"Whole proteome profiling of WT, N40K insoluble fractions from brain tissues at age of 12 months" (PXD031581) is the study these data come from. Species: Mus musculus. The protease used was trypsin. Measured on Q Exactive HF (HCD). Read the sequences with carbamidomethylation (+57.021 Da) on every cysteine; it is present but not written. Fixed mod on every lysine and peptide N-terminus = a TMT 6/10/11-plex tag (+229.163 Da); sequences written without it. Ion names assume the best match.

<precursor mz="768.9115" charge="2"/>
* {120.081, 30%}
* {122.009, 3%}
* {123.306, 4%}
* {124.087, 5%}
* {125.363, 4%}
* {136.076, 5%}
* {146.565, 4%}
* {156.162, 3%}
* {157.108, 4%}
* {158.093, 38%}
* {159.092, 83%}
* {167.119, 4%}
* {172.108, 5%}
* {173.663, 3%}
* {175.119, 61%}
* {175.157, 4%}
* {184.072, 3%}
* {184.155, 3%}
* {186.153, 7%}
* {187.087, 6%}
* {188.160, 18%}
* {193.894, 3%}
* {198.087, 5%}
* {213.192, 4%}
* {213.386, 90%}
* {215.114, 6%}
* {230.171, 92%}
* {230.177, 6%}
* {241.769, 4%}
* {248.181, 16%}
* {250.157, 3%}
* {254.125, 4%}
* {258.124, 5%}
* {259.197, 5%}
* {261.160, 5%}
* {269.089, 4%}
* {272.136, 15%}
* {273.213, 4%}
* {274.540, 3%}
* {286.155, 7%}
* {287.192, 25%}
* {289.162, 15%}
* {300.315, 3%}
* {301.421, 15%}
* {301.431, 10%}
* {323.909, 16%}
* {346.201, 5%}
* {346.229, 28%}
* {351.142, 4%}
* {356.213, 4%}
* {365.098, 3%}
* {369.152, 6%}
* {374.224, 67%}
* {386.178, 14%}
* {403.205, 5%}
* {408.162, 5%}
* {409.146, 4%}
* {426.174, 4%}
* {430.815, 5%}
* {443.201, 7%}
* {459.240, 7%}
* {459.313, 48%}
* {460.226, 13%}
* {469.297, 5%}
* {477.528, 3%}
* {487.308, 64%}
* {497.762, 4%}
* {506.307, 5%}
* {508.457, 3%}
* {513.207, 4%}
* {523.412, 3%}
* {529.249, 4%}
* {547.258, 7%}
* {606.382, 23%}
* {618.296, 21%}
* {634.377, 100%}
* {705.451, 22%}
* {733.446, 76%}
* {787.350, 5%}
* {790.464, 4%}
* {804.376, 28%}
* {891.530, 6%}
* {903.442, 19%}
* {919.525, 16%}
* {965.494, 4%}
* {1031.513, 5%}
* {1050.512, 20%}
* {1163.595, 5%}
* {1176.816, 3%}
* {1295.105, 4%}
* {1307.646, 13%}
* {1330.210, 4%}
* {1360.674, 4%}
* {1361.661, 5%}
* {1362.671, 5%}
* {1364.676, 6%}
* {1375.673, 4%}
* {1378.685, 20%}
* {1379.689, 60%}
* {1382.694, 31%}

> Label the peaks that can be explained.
{"175.119": "y1 +R", "289.162": "y3 +GG", "403.205": "y4 +N", "460.226": "y5 +G", "547.258": "y6 +S", "618.296": "y7 +A", "804.376": "y8 +W", "903.442": "y9 +V", "1050.512": "y10 +F", "1163.595": "y11 +I", "287.192": "b1 +G", "374.224": "b2 +S", "487.308": "b3 +I", "634.377": "b4 +F", "733.446": "b5 +V", "919.525": "b6 +W", "157.108": "y1-H2O", "158.093": "y1-NH3", "215.114": "y2-NH3", "272.136": "y3-NH3", "386.178": "y4-NH3", "443.201": "y5-NH3", "529.249": "y6-H2O", "787.350": "y8-NH3", "356.213": "b2-H2O", "469.297": "b3-H2O", "259.197": "a1", "346.229": "a2", "459.313": "a3", "606.382": "a4", "705.451": "a5", "891.530": "a6", "258.124": "internal WA", "261.160": "internal IF", "286.155": "internal VW", "120.081": "Imm-F", "159.092": "Imm-W", "230.171": "cleaved tag"}

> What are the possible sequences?
GSIFVWASGNGGR [0.99]

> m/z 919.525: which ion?
m/z 919.525 is labelled b6, which refers to the first 6 residues (GSIFVW), charge 1+.

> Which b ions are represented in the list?
b1, b2, b3, b4, b5 and b6.